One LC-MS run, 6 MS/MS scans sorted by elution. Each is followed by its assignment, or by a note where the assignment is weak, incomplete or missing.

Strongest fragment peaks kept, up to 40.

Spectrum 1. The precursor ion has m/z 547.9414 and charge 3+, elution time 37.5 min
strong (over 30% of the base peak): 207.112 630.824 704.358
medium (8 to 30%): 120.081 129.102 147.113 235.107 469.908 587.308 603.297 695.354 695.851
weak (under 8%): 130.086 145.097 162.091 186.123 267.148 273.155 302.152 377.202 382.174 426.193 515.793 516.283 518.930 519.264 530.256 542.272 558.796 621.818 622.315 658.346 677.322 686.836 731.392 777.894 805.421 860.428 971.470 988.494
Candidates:
- SFFSGKQEKPETEK | 0.99
Calculated mass: 1640.8046 Da
Precursor mass error: -1.4 ppm
Order not shown by the fragments: P10-E11, T12-E13
Labelled peaks:
120.08 imm. F
129.10 y1-H2O
130.09 y1-NH3
147.11 y1
186.12 internal GK
207.11 a2
235.11 b2
273.16 internal SGK
302.15 y5++
377.20 y3
382.17 b3
469.91 y12+++
518.93 y13+++
519.26 y13+++ isotope
558.80 y9++
587.31 y10++
603.30 y5
621.82 y11-H2O++
622.32 y11-NH3++
630.82 y11++
695.35 y12-H2O++
695.85 y12-NH3++
704.36 y12++
731.39 y6
777.89 y13++
860.43 y7
971.47 y8-NH3
988.49 y8

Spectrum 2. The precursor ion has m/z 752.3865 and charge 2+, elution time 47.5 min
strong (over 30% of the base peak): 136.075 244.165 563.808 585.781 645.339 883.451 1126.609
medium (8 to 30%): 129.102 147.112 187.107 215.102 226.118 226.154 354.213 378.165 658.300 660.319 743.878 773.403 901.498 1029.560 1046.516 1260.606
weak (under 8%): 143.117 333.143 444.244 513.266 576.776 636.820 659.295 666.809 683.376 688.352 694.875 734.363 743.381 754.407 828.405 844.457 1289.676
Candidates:
- DVYPQKISEAEPK | 0.99
Calculated mass: 1502.7617 Da
Precursor mass error: -2.1 ppm
Order not shown by the fragments: S8-E9, A10-E11
Labelled peaks:
129.10 y1-H2O
136.08 imm. Y
147.11 y1
187.11 a2
215.10 b2
226.12 internal PQ
226.15 y2-H2O
244.17 y2
354.21 internal PQK
378.17 b3
444.24 y4
563.81 y10++
636.82 y11-NH3++
645.34 y11++
660.32 y6
694.88 y12++
743.38 precursor-H2O++
743.88 precursor-NH3++
773.40 y7
844.46 b7
901.50 y8
1029.56 y9
1126.61 y10
1260.61 b11
1289.68 y11

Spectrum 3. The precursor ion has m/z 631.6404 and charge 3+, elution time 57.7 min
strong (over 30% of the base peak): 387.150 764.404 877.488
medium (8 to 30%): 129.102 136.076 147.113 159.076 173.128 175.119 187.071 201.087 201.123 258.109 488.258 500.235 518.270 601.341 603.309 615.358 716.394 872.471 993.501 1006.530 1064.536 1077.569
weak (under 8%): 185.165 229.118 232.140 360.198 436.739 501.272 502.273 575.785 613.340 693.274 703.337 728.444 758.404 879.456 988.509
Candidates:
- LVPHQEAPTNIC[Carbamidomethyl]WGDR | 0.60
Labelled peaks:
175.12 y1
185.17 a2
436.74 b8++
693.27 y5
872.47 b8
Likely also present: DAAEIYIQQGR (2+, m/z 632.32): b2 187.07, y2 232.14, b3 258.11, y3 360.20, b4 387.15, y4 488.26, b5 500.24, y5 601.34, y6 764.40, y7 877.49, y8 1006.53, y9 1077.57

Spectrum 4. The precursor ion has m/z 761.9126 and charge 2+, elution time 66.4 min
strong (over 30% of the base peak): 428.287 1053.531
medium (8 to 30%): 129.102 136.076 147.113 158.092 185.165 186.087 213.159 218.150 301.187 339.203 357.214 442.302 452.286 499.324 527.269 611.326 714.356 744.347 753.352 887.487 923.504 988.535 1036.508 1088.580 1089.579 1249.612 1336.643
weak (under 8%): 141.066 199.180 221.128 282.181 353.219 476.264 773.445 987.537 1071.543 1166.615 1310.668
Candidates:
- VLGSIPELGNNQPGK | 0.90
Calculated mass: 1521.8151 Da
Precursor mass error: -2.9 ppm
Order not shown by the fragments: V1-L2, G3-S4, P6-L8, G9-Q12, P13-G14
Labelled peaks:
129.10 y1-H2O
147.11 y1
185.17 a2
213.16 b2
301.19 y3
339.20 b4-H2O
357.21 b4
452.29 b5-H2O
527.27 y10++
714.36 y7
1036.51 y10-NH3
1053.53 y10
1166.62 y11
1310.67 y13

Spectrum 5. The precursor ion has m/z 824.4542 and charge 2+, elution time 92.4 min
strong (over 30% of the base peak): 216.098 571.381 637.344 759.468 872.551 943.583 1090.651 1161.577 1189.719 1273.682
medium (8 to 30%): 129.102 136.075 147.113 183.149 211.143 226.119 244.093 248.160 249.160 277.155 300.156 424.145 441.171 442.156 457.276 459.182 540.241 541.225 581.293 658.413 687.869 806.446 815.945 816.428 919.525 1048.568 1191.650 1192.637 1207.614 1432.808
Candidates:
- TNGGEVFALTSPLITK | 0.99
Calculated mass: 1646.8879 Da
Precursor mass error: +3.6 ppm
Species: Bacteroides intestinalis
Order not shown by the fragments: T1-N2, G3-E5, P12-I14
Labelled peaks:
129.10 y1-H2O
147.11 y1
183.15 internal PL-CO
211.14 internal PL
216.10 b2
244.09 internal GGE
248.16 y2
441.17 b5-H2O
442.16 b5-NH3
459.18 b5
540.24 b6-H2O
541.23 b6-NH3
571.38 y5
658.41 y6
759.47 y7
815.95 precursor-NH3++
872.55 y8
943.58 y9
1090.65 y10
1189.72 y11
1432.81 y14

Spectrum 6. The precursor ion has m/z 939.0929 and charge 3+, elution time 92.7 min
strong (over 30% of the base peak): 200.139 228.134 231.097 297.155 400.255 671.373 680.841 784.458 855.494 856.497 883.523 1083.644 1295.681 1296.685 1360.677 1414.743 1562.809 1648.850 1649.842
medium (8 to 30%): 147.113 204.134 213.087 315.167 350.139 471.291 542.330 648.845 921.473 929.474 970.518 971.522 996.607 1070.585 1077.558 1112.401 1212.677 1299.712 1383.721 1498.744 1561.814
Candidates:
- IC[Carbamidomethyl]AGETM[Oxidation]SMDLTEPDAGSDLQSVMLK | 0.35
- IC[Carbamidomethyl]AGETMSM[Oxidation]DLTEPDAGSDLQSVMLK | 0.25
Labelled peaks for the leading candidate:
147.11 y1
680.84 y13++
1077.56 y10
1112.40 b10
1360.68 y13
Likely also present: NLSFDSESIVIEAAPVGK (2+, m/z 938.49): y2 204.13, b2 228.13, b3 315.17, y4 400.26, y5 471.29, y6 542.33, y7 671.37, y8 784.46, y9 883.52, y10 996.61, y11 1083.64, y12 1212.68, y13 1299.71, y14 1414.74, y15 1561.81

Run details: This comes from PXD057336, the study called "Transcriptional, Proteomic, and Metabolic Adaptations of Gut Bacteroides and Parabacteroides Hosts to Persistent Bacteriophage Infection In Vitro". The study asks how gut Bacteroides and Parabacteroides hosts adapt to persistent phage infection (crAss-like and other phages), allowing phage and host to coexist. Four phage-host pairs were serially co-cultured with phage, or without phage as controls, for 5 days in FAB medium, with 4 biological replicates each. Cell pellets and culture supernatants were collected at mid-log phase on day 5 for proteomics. Enzyme: trypsin. Note that the data were acquired on Orbitrap Exploris 480 with HCD fragmentation.